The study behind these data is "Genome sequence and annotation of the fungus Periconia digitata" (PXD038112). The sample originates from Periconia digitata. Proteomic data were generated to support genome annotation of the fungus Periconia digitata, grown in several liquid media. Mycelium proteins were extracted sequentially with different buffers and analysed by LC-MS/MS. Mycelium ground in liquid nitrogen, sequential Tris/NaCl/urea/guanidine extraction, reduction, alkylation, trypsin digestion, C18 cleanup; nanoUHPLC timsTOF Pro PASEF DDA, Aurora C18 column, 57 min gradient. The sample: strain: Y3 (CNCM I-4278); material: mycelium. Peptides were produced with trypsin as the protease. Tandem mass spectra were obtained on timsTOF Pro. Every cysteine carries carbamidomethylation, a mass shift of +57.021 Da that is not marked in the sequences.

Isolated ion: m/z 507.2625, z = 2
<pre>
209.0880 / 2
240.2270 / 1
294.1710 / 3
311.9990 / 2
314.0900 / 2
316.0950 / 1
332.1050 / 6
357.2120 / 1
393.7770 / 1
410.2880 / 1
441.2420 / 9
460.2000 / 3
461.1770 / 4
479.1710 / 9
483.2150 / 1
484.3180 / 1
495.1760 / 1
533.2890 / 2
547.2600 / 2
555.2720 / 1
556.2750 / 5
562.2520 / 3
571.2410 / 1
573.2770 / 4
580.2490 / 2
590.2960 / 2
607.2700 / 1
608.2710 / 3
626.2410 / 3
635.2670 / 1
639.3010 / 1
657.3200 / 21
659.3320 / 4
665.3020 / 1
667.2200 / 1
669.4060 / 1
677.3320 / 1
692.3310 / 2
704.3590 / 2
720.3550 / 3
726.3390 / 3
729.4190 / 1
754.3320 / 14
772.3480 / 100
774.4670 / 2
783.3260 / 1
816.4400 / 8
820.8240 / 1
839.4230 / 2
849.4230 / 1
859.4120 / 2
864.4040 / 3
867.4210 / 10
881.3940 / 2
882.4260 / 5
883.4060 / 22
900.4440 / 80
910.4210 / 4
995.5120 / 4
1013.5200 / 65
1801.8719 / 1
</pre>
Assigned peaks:
  441.24 y3
  556.28 y4
  657.32 y5
  772.35 y6
  900.44 y7
  357.21 b3
  720.36 b6
  867.42 b7
  754.33 y6-H2O
  882.43 y7-H2O
  883.41 y7-NH3
  555.27 b5-H2O
  839.42 a7
  1013.52 parent
  332.11 DTD internal
  460.20 KDTD internal
Peptide matches:
#1 LKDTDFFK: 99%
Molecular formula: C48H72N10O14
Theoretical neutral mass: 1012.5229 Da
Error: -12.3 ppm
Intensity explained: 77%
Bond coverage: 7 of 7
From protein: Aminopeptidase (PDIGIT_LOCUS14916, A0A9W4USV9)
Taxon: Periconia digitata
Neutral mass: 1012.510 Da
Order taken from the database: none